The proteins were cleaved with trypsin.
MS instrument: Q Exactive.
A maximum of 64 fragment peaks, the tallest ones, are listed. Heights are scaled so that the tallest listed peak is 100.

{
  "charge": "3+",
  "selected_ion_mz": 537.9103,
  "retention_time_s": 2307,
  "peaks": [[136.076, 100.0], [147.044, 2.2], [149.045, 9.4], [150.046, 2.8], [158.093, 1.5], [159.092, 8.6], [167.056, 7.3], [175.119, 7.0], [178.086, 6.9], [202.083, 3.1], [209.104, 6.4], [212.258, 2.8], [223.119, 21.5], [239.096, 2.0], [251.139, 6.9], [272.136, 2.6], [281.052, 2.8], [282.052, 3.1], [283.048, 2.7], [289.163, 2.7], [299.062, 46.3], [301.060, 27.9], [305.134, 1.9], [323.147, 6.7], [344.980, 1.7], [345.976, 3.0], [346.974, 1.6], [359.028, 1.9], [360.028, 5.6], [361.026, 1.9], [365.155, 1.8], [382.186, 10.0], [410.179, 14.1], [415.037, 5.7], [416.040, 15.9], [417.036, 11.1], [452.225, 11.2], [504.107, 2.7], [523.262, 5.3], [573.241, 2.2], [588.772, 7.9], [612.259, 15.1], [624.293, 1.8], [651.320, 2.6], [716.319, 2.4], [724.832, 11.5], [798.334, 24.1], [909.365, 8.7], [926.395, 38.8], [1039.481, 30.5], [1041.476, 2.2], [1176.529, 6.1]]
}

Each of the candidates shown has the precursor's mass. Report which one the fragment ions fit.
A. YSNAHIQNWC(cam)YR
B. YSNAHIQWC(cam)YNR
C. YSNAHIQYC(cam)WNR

Option B: YSNAHIQWC(cam)YNR. Matches among the b and y ions: 9 for A, 12 for B and 10 for C.

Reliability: 99%
Assigned peaks: 136.076 is imm Y | 926.395 is y6 | 1039.481 is y7 | 798.334 is y5 | 612.259 is y4 | 410.179 is int SNAH | 724.832 is y11(2+) | 452.225 is y3 | 909.365 is y6-NH3 | 159.092 is imm W | 588.772 is y8(2+) | 175.119 is y1 | 323.147 is int NAH | 209.104 is int AH | 1176.529 is y8 | 202.083 is int SN | 289.163 is y2 | 272.136 is y2-NH3 | 716.319 is y11-NH3(2+) | 573.241 is b5 | 624.293 is y9(2+) | 158.093 is y1-NH3